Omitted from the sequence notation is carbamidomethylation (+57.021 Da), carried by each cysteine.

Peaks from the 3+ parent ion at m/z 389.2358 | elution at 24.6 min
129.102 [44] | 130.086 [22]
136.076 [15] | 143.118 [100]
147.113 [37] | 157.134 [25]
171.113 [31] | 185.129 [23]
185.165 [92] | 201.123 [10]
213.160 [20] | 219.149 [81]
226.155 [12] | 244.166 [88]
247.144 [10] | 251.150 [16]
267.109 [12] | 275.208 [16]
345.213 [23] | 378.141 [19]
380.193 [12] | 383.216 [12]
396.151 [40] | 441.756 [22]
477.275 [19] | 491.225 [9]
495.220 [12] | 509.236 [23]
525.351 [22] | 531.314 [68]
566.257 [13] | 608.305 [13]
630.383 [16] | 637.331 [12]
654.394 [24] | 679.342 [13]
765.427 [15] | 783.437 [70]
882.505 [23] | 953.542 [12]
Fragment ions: 147.11 is y(1) +K; 275.21 is y(2) +K; 525.35 is y(4) +HL; 654.39 is y(5) +E; 783.44 is y(6) +E; 882.51 is y(7) +V; 441.76 is y(7)^2; 953.54 is y(8) +A; 477.28 is y(8)^2; 213.16 is b(2) +VL; 129.10 is y(1)-H2O; 130.09 is y(1)-NH3; 765.43 is y(6)-H2O; 383.22 is y(6)-H2O^2; 185.17 is a(2); 378.14 is int. EEH-H2O; 380.19 is int. EHL; 396.15 is int. EEH; 495.22 is int. VEEH; 509.24 is int. EEHL
Top candidate: VLAVEEHLKK, probability 99%
Modifications: none; Elemental formula: C53H92N14O15; Precursor error: -0.9 ppm; Backbone bonds with an ion: 7 of 9; Protein match: Chaperone protein ClpB (clpB, A0AA86AP25); Location: 562-571; Organism: Sulfurospirillum multivorans; Neutral mass: 1164.686 Da

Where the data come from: Organisms in this study: Sulfurospirillum multivorans and Sulfurospirillum cavolei NBRC 109482. The protein sample was treated with trypsin for digestion. Precursors were fragmented using HCD; instrument: Orbitrap Fusion.